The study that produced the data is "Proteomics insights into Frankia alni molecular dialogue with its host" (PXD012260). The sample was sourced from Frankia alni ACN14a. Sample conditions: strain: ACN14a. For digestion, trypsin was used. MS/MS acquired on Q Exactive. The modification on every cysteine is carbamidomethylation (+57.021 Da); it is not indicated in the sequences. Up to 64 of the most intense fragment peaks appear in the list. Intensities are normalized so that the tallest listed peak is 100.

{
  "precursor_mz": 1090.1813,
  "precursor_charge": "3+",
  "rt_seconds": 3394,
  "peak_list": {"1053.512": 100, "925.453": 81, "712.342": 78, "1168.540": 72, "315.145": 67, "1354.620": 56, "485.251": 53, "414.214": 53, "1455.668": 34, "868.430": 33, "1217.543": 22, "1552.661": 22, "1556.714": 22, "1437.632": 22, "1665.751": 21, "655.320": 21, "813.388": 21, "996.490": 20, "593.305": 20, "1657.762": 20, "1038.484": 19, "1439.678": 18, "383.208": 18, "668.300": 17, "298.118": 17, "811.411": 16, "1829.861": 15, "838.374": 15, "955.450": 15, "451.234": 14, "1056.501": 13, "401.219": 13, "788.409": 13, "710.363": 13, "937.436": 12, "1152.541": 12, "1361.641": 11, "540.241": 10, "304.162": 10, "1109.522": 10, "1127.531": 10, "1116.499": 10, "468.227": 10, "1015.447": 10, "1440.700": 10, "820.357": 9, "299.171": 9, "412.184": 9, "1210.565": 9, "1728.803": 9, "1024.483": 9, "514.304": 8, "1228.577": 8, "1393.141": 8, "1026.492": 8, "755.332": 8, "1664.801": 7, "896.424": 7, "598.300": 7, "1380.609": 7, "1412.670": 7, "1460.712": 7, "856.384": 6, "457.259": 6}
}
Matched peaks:
304.162,y2
451.234,y3
598.300,y4
655.320,y5
712.342,y6
811.411,y7
868.430,y8
925.453,y9
996.490,y10
1053.512,y11
1168.540,y12
1354.620,y13
1455.668,y14
1556.714,y15
1657.762,y16
1728.803,y17
1829.861,y18
315.145,b2
414.214,b3
485.251,b4
710.363,b7
896.424,b9
1024.483,b10
1152.541,b11
856.384,y17-NH3++
298.118,b2-NH3
468.227,b4-NH3
457.259,a4
299.171,internal-QVA
412.184,internal-PGAGE
540.241,internal-PGAGEQ
Matches:
1. WQVAPGAGEQQSTVTATTTWDGAGGVGGFFER, confident, 99%
Molecular formula: C144H210N40O48; Calculated mass: 3267.5221 Da; Mass error: -0.0 ppm; Share of listed intensity explained: 67%; Backbone bonds with an ion: 24 of 31; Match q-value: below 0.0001; Measured neutral mass: 3267.522 Da